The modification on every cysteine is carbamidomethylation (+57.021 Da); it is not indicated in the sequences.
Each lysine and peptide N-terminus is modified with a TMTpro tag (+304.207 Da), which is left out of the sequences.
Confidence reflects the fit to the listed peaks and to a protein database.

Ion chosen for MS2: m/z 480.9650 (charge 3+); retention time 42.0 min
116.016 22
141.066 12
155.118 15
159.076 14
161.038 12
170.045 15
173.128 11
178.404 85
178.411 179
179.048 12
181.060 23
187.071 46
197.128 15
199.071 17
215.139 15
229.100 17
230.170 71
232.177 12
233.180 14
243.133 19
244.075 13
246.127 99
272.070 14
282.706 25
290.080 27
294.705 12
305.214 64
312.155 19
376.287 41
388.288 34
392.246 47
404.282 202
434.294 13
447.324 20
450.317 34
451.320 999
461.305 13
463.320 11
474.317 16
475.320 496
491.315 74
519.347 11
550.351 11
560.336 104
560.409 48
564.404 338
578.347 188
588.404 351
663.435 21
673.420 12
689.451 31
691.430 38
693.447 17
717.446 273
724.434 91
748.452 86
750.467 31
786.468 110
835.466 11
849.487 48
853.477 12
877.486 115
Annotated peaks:
- 451.320: y1 +K
- 564.404: y2 +I
- 282.706: y2++
- 724.434: y3 +C
- 853.477: y4 +E
- 404.282: b1 +V
- 475.320: b2 +A
- 588.404: b3 +L
- 717.446: b4 +E
- 434.294: y1-NH3
- 835.466: y4-H2O
- 376.287: a1
- 447.324: a2
- 560.409: a3
- 689.451: a4
- 215.139: internal LE-CO
- 243.133: internal LE
- 272.070: internal EC-H2O
- 290.080: internal EC
- 305.214: cleaved tag
Best candidate: VALECIK [0.99]
Formula: C52[13C]14H115N11[15N]4O17S
Monoisotopic mass: 1439.8667 Da
Mass error: +4.5 ppm
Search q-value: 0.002
Organism: Homo sapiens
Stretches of unproven order: none

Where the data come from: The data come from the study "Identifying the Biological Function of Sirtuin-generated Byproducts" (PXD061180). organism=Homo sapiens. The sample: strain: HCT116; material: cell lysate; extract: soluble fraction after 48-58 °C heat gradient; multiplexed treatments: water control, O-acetyl-ADP-ribose, ADP-ribose, nicotinamide, NAD, AMP (1 mM each). The proteins had been digested by trypsin. How were the spectra acquired? On Orbitrap Fusion Lumos, using HCD.